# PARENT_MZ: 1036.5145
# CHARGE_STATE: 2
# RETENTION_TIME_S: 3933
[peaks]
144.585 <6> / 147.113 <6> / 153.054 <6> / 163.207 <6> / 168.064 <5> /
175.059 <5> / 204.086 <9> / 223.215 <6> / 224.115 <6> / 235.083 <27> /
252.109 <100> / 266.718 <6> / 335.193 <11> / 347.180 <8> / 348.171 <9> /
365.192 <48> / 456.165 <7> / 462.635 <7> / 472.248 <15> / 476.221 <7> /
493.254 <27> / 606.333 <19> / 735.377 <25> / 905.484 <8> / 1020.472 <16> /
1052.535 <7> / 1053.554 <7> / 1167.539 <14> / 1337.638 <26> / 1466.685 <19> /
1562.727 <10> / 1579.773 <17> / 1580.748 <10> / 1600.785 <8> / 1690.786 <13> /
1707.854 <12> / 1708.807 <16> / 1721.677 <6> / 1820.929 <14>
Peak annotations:
- 147.113: y1 +K
- 335.193: y3 +TS
- 472.248: y4 +H
- 1020.472: y9
- 1167.539: y10 +F
- 1337.638: y12 +GL
- 1466.685: y13 +E
- 1579.773: y14 +L
- 1707.854: y15 +Q
- 1820.929: y16 +L
- 252.109: b2 +NH
- 365.192: b3 +L
- 493.254: b4 +Q
- 606.333: b5 +L
- 735.377: b6 +E
- 905.484: b8 +GL
- 1052.535: b9 +F
- 1600.785: b14
- 1562.727: y14-NH3
- 1690.786: y15-NH3
- 235.083: b2-NH3
- 347.180: b3-H2O
- 348.171: b3-NH3
- 476.221: b4-NH3
- 224.115: a2
Peptide call: NHLQLEGLFFTNGEHTSK [99%]
Modifications: none; Monoisotopic mass: 2071.0123 Da; Mass error: +1.0 ppm; Bond coverage: 10 of 17; Residues whose order the peaks leave open: N1-H2, G7-L8, F10-E14, T16-S17

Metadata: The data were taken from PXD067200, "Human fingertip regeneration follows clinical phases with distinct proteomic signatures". The sample was obtained from Homo sapiens. Experimental condition: material: wound fluid; clinical group: fingertip amputation wound; treatment: silicone finger cap. Protease for the digest: trypsin. Spectra were acquired on Q Exactive HF.